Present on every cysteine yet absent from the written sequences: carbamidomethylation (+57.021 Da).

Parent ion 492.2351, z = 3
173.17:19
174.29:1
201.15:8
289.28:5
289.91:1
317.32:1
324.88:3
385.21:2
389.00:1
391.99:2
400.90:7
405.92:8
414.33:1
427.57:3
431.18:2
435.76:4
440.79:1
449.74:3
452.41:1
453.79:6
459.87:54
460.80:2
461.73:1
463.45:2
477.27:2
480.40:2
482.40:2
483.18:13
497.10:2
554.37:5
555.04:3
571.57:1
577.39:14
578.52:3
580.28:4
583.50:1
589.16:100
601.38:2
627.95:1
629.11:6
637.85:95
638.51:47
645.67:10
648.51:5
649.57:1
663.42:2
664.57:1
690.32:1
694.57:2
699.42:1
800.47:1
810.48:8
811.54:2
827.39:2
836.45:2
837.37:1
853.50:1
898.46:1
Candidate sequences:
- SLS[Phospho]DSEKAPYVAK (prob. 98%)
Elemental formula: C61H100N15O25P | Theoretical neutral mass: 1473.6752 Da | Precursor error: +5.6 ppm | Precursor neutral mass: 1473.683 Da
Fragment ions: a2 173.17, b2 201.15, y5++ 289.28, y6++ 324.88, b8-H3PO4++ 400.90, parent-H3PO4+++ 459.87, y4 480.40, b4 483.18, y9++ 497.10, y10++ 554.37, y5 577.39, y5 isotope 578.52, y11-H3PO4++ 589.16, y11++ 637.85, y12-H3PO4++ 645.67, y6 648.51, y6 isotope 649.57

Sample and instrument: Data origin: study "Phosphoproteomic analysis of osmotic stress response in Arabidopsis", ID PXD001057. The material is from Arabidopsis thaliana. Sample conditions: strain: Columbia-0; genotype: wild type; time: 10 d growth, 5 min treatment; medium: modified Murashige and Skoog liquid medium with 1% sucrose; extract: soluble fraction, phosphopeptides enriched by TiO2; fraction: SCX fraction 8. Mass spectrometer: LTQ Orbitrap. Fragment tolerance: 0.5 m/z.